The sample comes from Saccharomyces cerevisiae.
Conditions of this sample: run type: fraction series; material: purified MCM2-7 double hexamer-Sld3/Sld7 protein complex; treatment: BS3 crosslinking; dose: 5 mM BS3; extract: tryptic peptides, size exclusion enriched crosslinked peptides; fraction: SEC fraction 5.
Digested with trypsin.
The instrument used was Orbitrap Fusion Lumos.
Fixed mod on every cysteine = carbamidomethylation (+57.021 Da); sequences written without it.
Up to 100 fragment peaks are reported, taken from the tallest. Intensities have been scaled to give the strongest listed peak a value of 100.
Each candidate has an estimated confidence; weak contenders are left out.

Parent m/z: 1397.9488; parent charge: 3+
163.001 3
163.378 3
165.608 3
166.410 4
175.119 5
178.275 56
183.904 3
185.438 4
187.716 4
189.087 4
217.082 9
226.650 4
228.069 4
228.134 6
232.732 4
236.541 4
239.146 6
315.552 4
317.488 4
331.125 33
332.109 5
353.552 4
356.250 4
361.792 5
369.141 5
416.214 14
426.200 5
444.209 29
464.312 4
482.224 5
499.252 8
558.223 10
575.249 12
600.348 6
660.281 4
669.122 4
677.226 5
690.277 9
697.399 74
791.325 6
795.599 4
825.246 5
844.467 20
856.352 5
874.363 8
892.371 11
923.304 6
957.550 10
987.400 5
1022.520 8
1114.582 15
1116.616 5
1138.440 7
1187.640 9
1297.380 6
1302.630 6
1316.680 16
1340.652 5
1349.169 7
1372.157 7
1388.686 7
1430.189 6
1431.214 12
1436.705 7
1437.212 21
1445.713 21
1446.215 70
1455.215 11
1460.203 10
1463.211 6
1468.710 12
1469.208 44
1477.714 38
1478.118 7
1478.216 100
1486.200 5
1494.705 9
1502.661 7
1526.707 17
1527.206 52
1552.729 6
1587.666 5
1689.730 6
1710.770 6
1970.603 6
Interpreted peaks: 175.12: y(1) +R, 600.35: y(5), 697.40: y(6) +P, 844.47: y(7) +F, 957.55: y(8) +L, 1187.64: y(10) +TE, 1316.68: y(11) +E, 1022.52: y(17)(2+), 1114.58: y(19)(2+) +AL, 1302.63: y(22)(2+) +M[Oxidation]ND, 1526.71: y(26)(2+), 217.08: b(2) +SE, 331.13: b(3) +N, 444.21: b(4) +L, 575.25: b(5) +M, 690.28: b(6) +D, 791.33: b(7) +T, 892.37: b(8) +T, 1138.44: b(10) +MD, 1477.71: y(26)-H3PO4(2+), 1494.71: y(26)-CH4SO(2+), 426.20: b(4)-H2O, 558.22: b(5)-NH3, 874.36: b(8)-H2O, 189.09: a(2), 416.21: a(4), 1478.22: y(26)-H3PO4(2+) iso1, 1527.21: y(26)(2+) iso1
What it could be:
1. SENLMDTTMDPPSS[Phospho]M[Oxidation]NDALREVVEDETELFPPNLTR at M+2, uncertain, 55%
2. SENLMDTTMDPPS[Phospho]SM[Oxidation]NDALREVVEDETELFPPNLTR at M+2, uncertain, 45%
The doubt is over which residue is modified.
Protein: DNA replication licensing factor MCM7 (MCM7, P38132)